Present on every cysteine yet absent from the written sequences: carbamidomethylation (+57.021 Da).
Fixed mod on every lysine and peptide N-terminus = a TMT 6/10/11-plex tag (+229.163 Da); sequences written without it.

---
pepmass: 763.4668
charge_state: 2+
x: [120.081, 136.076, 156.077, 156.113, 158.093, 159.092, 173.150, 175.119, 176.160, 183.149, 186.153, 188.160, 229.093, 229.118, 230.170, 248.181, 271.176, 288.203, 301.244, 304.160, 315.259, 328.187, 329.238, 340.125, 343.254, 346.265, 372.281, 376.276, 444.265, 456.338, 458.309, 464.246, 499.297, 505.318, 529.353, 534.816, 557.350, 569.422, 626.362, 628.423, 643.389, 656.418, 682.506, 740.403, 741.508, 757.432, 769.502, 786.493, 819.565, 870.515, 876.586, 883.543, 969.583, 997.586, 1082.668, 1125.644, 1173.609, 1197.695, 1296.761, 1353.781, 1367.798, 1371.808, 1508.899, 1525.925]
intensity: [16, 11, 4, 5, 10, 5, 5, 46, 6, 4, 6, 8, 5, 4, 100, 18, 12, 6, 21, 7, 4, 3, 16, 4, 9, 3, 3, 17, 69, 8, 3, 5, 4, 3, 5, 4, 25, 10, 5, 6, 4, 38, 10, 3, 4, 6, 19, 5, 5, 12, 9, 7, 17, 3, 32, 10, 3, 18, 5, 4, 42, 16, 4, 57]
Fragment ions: 175.119 is y1, 288.203 is y2, 458.309 is y4, 643.389 is y6, 757.432 is y7, 870.515 is y8, 969.583 is y9, 1082.668 is y10, 1197.695 is y11, 329.238 is b1, 444.265 is b2, 557.350 is b3, 656.418 is b4, 769.502 is b5, 883.543 is b6, 997.586 is b7, 1125.644 is b9, 158.093 is y1-NH3, 271.176 is y2-NH3, 626.362 is y6-NH3, 740.403 is y7-NH3, 301.244 is a1, 628.423 is a4, 741.508 is a5, 1525.925 is precursor, 229.093 is int(NN), 229.118 is int(DI), 328.187 is int(DIV), 230.170 is whole tag
Plausible peptides:
1. VDIVLNNAGILR [0.45]
2. VDILVNNAGILR [0.30]

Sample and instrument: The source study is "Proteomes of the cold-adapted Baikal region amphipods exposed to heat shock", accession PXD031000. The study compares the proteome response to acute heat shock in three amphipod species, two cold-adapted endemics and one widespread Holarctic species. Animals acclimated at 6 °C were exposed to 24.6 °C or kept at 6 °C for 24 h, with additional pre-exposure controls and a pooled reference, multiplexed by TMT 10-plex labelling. Protein cleavage by trypsin. Instrument of acquisition: Q Exactive. Fragment m/z values are singly charged equivalents where a charge could be assigned, and as recorded otherwise.